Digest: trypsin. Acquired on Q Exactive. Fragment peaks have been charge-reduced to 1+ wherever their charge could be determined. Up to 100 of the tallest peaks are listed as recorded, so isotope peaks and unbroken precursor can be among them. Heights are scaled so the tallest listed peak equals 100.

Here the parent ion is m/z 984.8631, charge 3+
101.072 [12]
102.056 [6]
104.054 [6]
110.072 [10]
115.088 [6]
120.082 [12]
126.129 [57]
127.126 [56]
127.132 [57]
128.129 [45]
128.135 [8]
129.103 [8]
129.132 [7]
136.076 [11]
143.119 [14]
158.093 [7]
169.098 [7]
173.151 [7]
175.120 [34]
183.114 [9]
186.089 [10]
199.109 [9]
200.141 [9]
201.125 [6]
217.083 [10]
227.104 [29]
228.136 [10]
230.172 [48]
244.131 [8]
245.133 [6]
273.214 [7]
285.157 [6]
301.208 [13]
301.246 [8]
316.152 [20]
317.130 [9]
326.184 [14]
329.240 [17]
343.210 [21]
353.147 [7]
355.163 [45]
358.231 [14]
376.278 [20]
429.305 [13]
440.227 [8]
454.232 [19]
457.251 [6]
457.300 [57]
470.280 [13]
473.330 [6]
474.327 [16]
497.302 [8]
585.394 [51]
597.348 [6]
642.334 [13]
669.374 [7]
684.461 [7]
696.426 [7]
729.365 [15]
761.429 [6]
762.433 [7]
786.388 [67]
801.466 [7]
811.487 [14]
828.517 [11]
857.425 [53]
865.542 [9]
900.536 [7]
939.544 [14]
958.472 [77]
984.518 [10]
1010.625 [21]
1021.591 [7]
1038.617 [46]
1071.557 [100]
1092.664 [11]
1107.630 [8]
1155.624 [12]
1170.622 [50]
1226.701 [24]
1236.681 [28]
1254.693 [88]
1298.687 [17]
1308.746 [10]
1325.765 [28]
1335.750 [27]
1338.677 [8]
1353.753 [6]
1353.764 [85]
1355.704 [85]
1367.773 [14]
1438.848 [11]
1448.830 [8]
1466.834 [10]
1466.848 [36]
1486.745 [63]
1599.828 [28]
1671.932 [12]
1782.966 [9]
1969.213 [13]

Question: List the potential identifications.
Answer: AGVK[TMT6plex]PEQVSEVIMGQVLTAGSGQNPAR (0.99)

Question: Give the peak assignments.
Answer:
- y1, 175.120
- y3, 343.210
- y4, 457.251
- y6, 642.334
- y7, 729.365
- y8, 786.388
- y9, 857.425
- y10, 958.472
- y11, 1071.557
- y12, 1170.622
- y13, 1298.687
- y14, 1355.704
- y15, 1486.745
- y16, 1599.828
- b3, 228.136
- b4, 585.394
- b6, 811.487
- b7, 939.544
- b7 2+, 470.280
- b8, 1038.617
- b10, 1254.693
- b11, 1353.753
- b12, 1466.848
- b15, 1782.966
- y1-NH3, 158.093
- y3-NH3, 326.184
- y4-NH3, 440.227
- y14-NH3, 1338.677
- b8-NH3, 1021.591
- b9-H2O, 1107.630
- b10-H2O, 1236.681
- b11-H2O, 1335.750
- b12-H2O, 1448.830
- a2, 101.072
- a3, 200.141
- a8, 1010.625
- a10, 1226.701
- a11, 1325.765
- a12, 1438.848
- PA internal, 169.098
- GQ internal, 186.089
- PE-CO internal, 199.109
- SE internal, 217.083
- PE internal, 227.104
- IM internal, 245.133
- GQV internal, 285.157
- VSE internal, 316.152
- MGQ internal, 317.130
- PEQ internal, 355.163
- PEQV internal, 454.232
- imm E, 102.056
- imm M, 104.054
- intact tag, 230.172
- reporter ion, 126.129
- reporter ion, 127.126
- reporter ion, 127.132
- reporter ion, 128.129
- reporter ion, 128.135
- reporter ion, 129.132

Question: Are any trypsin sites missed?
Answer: No missed sites.